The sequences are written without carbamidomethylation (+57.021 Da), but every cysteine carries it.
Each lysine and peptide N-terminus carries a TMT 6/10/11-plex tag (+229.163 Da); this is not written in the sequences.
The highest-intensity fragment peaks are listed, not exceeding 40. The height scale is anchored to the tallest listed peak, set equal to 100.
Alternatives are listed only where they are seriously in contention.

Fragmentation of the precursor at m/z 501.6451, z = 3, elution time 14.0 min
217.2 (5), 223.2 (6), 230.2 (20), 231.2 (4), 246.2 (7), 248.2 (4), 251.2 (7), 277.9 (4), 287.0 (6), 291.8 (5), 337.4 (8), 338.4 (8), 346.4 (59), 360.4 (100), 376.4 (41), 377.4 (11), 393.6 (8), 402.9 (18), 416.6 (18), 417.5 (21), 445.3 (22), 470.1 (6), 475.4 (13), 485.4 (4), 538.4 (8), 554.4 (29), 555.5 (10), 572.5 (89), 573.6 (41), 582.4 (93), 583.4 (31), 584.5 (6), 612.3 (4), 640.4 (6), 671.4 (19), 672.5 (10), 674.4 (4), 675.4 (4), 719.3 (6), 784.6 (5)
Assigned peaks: {"291.8": "b4(2+)", "360.4": "b5(2+)", "376.4": "y1", "377.4": "y1 isotope", "416.6": "b6(2+)", "445.3": "b3", "475.4": "y2", "554.4": "y3-H2O or a4", "572.5": "y3", "573.6": "y3 isotope", "582.4": "b4", "583.4": "b4 isotope", "671.4": "y4", "672.5": "y4 isotope", "719.3": "b5", "784.6": "y5"}
Peptide call: SAGHHLVPVK 0.99
Elemental formula: C63[13C]8H117N17[15N]2O16; Monoisotopic mass: 1501.9135 Da; Precursor mass error: -0.0 ppm; Backbone bonds with an ion: 7 of 9; Source protein: Xaa-Pro aminopeptidase 1 (Xpnpep1, Q6P1B1); Position in protein: 138-147; Protein's organism: Mus musculus; Residues the ladder does not order: S1-G3

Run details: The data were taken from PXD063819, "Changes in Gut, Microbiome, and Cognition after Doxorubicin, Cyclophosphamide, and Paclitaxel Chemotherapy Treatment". Source species: Mus musculus. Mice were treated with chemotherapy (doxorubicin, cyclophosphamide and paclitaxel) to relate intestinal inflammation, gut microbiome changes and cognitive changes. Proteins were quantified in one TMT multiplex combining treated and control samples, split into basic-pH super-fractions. Enzyme used for proteolysis: trypsin. The instrument was Orbitrap Eclipse. Fragment m/z values are accurate only to about 0.5.